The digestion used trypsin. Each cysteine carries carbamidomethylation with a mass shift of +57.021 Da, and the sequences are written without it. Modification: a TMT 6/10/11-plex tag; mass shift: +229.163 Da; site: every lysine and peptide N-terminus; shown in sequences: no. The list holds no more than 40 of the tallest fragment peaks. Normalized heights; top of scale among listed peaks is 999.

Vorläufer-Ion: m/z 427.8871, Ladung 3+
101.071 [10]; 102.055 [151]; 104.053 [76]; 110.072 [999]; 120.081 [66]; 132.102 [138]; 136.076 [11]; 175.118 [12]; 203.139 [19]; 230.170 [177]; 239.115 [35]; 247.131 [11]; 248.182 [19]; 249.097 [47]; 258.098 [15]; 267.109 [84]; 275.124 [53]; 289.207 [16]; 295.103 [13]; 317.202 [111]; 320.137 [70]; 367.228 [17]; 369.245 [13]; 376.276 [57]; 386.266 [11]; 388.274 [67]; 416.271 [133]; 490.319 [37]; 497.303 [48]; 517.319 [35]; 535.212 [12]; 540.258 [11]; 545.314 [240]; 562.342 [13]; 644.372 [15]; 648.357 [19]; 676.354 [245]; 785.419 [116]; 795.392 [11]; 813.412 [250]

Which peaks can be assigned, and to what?
102.055 [immonium E]; 104.053 [immonium M]; 110.072 [immonium H]; 132.102 [y1]; 203.139 [y2]; 230.170 [tag ion]; 239.115 [int(HE-CO)]; 247.131 [int(HH-CO)]; 249.097 [int(HE-H2O)]; 267.109 [int(HE)]; 275.124 [int(HH)]; 289.207 [a1]; 317.202 [b1]; 388.274 [a2]; 416.271 [b2]; 517.319 [a3]; 535.212 [int(EMHH)]; 540.258 [b7²⁺]; 545.314 [b3]; 648.357 [a4]; 676.354 [b4]; 785.419 [a5]; 813.412 [b5]

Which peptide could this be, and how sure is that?
#1 SVEMHHEAL [99%]

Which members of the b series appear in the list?
b1, b2, b3, b4, b5 and b7.

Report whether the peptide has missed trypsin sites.
None present.